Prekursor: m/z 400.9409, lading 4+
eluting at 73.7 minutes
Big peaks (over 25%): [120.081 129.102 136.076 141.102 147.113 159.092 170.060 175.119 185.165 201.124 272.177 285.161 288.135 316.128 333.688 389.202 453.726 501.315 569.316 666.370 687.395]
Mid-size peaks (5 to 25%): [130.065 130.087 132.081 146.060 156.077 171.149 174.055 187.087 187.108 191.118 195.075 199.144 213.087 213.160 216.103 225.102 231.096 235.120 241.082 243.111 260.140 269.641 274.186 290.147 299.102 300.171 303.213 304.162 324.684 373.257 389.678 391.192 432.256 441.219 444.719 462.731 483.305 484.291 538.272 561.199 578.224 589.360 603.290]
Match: WEFDVEEPHERK
Estimated confidence: near certain, 99%
Alternative assignments: n/a
Molecular formula: C72H101N19O23
Calculated mass: 1599.7318 Da
Precursor error: +1.7 ppm
Matched intensity: 39%
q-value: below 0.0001
From protein: NADH dehydrogenase [ubiquinone] iron-sulfur protein 4, mitochondrial (lpd-5, Q9N4L8)
Residues: 144-155
Taxon: Caenorhabditis elegans
Observed mass: 1599.734 Da
Stretches of unproven order: W1-E2, F3-D4
Marked peaks:
120.081,immonium F
129.102,y1-18
130.087,y1-17
147.113,y1
159.092,immonium W
285.161,y4(2+)
288.135,a2
303.213,y2
316.128,b2
324.684,y5-18(2+)
333.688,y5(2+)
389.202,y6-18(2+)
432.256,y3
453.726,y7-18(2+)
462.731,y7(2+)
569.316,y4
578.224,b4
666.370,y5

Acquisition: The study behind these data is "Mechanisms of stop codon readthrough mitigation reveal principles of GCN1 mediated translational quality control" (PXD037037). Species listed for the study: Caenorhabditis elegans and Homo sapiens. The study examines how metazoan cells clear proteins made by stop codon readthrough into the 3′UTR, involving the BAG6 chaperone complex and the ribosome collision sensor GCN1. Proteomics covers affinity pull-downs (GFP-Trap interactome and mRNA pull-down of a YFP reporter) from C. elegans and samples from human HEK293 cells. enzyme=trypsin. Mass spectrometer: Q Exactive HF. Fragmentation method: HCD.